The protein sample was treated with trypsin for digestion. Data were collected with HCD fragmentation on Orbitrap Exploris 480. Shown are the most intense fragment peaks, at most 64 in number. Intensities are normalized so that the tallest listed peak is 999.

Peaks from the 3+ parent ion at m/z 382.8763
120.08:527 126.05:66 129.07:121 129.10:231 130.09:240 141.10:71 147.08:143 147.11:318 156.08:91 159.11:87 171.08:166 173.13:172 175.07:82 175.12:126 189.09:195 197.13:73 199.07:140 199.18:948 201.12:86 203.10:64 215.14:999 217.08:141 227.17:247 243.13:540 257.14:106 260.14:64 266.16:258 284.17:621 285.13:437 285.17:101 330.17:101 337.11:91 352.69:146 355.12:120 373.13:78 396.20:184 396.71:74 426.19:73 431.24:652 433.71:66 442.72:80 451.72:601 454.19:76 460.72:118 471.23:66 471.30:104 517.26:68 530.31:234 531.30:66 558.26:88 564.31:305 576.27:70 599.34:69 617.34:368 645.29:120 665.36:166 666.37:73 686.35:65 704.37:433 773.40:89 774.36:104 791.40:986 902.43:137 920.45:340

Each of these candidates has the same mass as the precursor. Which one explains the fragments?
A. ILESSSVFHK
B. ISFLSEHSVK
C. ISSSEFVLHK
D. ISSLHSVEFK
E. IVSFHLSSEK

Answer: A
b and y ions matched in the spectrum: 13 for A, 4 for B, 4 for C, 3 for D and 2 for E.

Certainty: very high
Fragment matches: 120.08 imm F | 129.10 y1-H2O | 130.09 y1-NH3 | 147.08 internal SS-CO | 147.11 y1 | 175.07 internal SS | 189.09 internal ES-CO | 199.07 internal ES-H2O | 199.18 a2 | 215.14 internal LE-CO | 217.08 internal ES | 227.17 b2 | 243.13 internal LE | 257.14 internal FH-CO | 266.16 y2-H2O | 284.17 y2 | 285.13 internal FH | 330.17 internal LES | 352.69 y6++ | 396.20 y7++ | 431.24 y3 | 451.72 y8-H2O++ | 460.72 y8++ | 517.26 y9++ | 530.31 y4 | 617.34 y5 | 686.35 y6-H2O | 704.37 y6 | 791.40 y7 | 902.43 y8-H2O | 920.45 y8